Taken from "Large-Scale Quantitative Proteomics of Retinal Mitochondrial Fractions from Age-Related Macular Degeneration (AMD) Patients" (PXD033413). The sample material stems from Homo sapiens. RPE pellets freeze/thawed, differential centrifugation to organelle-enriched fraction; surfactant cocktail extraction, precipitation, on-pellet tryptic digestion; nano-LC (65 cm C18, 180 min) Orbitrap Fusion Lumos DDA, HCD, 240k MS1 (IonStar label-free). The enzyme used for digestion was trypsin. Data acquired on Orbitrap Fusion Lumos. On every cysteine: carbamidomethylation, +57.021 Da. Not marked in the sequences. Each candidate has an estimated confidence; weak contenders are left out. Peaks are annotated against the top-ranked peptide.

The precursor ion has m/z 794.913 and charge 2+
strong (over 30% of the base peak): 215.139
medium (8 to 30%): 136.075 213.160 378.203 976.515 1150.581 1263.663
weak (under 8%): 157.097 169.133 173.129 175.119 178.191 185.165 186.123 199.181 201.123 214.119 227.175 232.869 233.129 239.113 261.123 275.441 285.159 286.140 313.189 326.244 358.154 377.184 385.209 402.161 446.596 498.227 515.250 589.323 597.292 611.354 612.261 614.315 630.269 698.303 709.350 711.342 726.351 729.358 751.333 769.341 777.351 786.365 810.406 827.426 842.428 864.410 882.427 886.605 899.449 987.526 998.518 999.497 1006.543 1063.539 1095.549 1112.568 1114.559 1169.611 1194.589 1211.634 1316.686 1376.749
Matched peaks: y2 at 215.14; y3 at 378.20; b2 at 157.10; b3 at 286.14; b4 at 385.21; b8 at 786.37; b9 at 899.45; b10 at 998.52; b11 at 1112.57; b12 at 1211.63; b7-NH3 at 698.30; b8-NH3 at 769.34; b9-NH3 at 882.43; b12-NH3 at 1194.59; int VT-CO at 173.13; int LV-CO at 185.17; int VN-CO at 186.12; int VT at 201.12; int LV at 213.16; int VN at 214.12; int YP-CO at 233.13; int YP at 261.12; int VNV at 313.19; int NVY at 377.18; int TDNA at 402.16; Y immonium at 136.08
Sequence: GVEVTDNALVNVYPV
Confidence: firm
Modified residues: none
Elemental formula: C71H113N17O24
From protein: Retinoid isomerohydrolase (RPE65, Q16518)
Protein's organism: Homo sapiens
Measured neutral mass: 1587.811 Da
Specificity: one end was not made by the enzyme
Residues the ladder does not order: G1-V2, T5-A8, P14-V15